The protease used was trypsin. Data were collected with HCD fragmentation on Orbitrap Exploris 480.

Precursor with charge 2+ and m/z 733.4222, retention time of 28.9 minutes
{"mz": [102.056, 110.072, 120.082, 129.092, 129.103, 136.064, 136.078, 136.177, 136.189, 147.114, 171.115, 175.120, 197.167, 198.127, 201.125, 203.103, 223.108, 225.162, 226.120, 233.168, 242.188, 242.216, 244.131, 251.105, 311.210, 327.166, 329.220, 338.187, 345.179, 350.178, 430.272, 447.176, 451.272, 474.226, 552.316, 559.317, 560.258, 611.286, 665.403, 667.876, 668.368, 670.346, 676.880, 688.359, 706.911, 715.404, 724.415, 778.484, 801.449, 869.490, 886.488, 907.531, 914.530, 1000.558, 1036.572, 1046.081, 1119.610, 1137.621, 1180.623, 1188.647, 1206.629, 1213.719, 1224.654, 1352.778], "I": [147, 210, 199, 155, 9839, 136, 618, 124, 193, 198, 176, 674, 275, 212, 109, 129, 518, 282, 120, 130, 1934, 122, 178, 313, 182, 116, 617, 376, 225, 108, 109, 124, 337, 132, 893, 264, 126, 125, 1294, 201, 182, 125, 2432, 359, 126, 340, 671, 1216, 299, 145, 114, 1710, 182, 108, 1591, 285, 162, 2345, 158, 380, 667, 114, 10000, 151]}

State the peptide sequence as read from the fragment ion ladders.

Given a precursor m/z of 733.4222 and a charge of 2+, the neutral mass equals 1464.830 Da.

y ladder, read from the C-terminal end, beginning with water plus a proton (19.018):
y1 175.120: +156.102 = R
y2 338.187: +163.067 = Y
y3 451.272: +113.085 = L/I
y4 552.316: +101.044 = T
y5 665.403: +113.087 = L/I
y6 778.484: +113.081 = L/I
y7 907.531: +129.047 = E
y8 1036.572: +129.041 = E
y9 1137.621: +101.049 = T
y10 1224.654: +87.033 = S
The whole peptide (MH+) lies 241.18 above the last y ion, matching maybe K + L/I; order not shown

With a proton (1.007) as the starting point, the b ladder from the N-terminus reads:
b2 242.188: +241.181 = maybe K + L/I; order not shown
b3 329.220: +87.032 = S
b4 430.272: +101.052 = T
b5 559.317: +129.045 = E
b6 688.359: +129.042 = E
b7 801.449: +113.090 = L/I
b8 914.530: +113.081 = L/I

From these steps alone: <241.181>STEELLTLYR. Mass does not tell L from I, so L stands for either.

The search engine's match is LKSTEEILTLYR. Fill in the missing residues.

LK weighs 241.179, for the gap of 241.181.
Its calculated mass is 1464.819 Da, and the precursor gives 1464.830.

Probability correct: 99%
Fragment matches: {"175.120": "y1", "338.187": "y2", "451.272": "y3", "552.316": "y4", "665.403": "y5", "778.484": "y6", "907.531": "y7", "1036.572": "y8", "1137.621": "y9", "1224.654": "y10", "676.880": "y11++", "242.188": "b2", "329.220": "b3", "430.272": "b4", "559.317": "b5", "688.359": "b6", "801.449": "b7", "914.530": "b8", "1119.610": "y9-H2O", "1206.629": "y10-H2O", "667.876": "y11-H2O++", "668.368": "y11-NH3++", "225.162": "b2-NH3", "311.210": "b3-H2O", "670.346": "b6-H2O", "724.415": "precursor-H2O++", "447.176": "STEE internal", "102.056": "immonium E", "136.078": "immonium Y"}